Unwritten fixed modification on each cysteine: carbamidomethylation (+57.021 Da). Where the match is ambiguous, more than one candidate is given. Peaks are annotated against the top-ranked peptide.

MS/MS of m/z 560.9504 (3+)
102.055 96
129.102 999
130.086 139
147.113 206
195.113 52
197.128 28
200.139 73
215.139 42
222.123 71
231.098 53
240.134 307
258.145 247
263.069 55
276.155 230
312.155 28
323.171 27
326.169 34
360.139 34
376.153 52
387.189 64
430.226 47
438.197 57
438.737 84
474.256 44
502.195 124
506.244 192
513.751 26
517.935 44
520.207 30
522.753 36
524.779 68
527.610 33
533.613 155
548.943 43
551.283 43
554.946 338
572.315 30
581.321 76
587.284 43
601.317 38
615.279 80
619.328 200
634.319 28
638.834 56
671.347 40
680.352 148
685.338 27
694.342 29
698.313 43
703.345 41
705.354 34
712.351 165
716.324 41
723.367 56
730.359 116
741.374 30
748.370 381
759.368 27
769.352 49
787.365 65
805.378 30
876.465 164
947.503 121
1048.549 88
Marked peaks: 102.055 (a(1)) | 129.102 (y(1)-H2O) | 130.086 (y(1)-NH3) | 147.113 (y(1)) | 197.128 (internal-LT-H2O) | 200.139 (internal-AK) | 215.139 (internal-LT) | 231.098 (internal-TE) | 240.134 (b(2)-H2O) | 258.145 (b(2)) | 263.069 (internal-M[Oxidation]D) | 276.155 (y(2)) | 360.139 (internal-TEE) | 376.153 (internal-M[Oxidation]DL) | 387.189 (y(3)-H2O) | 430.226 (y(7)-NH3(2+)) | 438.737 (y(7)(2+)) | 474.256 (y(8)(2+)) | 502.195 (b(4)-H2O) | 506.244 (y(4)) | 517.935 (y(13)(3+)) | 520.207 (b(4)) | 522.753 (b(9)-H2O(2+)) | 524.779 (y(9)(2+)) | 554.946 (parent-H2O(3+)) | 572.315 (y(10)-H2O(2+)) | 581.321 (y(10)(2+)) | 601.317 (y(5)-H2O) | 615.279 (b(5)-H2O) | 619.328 (y(5)) | 680.352 (y(12)-CH4SO(2+)) | 694.342 (b(12)-H2O(2+)) | 703.345 (b(12)(2+)) | 712.351 (y(12)(2+)) | 716.324 (b(6)-H2O) | 730.359 (y(6)-H2O) | 741.374 (b(7)-CH4SO) | 748.370 (y(6)) | 787.365 (b(7)-H2O) | 805.378 (b(7)) | 876.465 (y(7)) | 947.503 (y(8)) | 1048.549 (y(9))
First choice: EKM[Oxidation]DLTAKELTEEK - confident, 99%
Modified residues: oxidation on M3 | Calculated monoisotopic mass: 1679.8288 Da | Precursor mass error: +0.4 ppm | Protein: Malate dehydrogenase, cytoplasmic (MDH1, P40925) | Protein positions: 311-324 | Organism: Homo sapiens | Observed mass: 1679.829 Da | Stretches of unproven order: M3-D4, T11-E12

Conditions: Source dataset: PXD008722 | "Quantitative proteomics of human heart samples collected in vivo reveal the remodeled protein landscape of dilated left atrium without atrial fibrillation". The biological material was derived from Homo sapiens. Conditions of this sample: material: right atrium biopsy; clinical group: mitral valve regurgitation; fraction: 2. Digestion protease: trypsin. The fragmentation method was HCD, and the measurements were made on Q Exactive.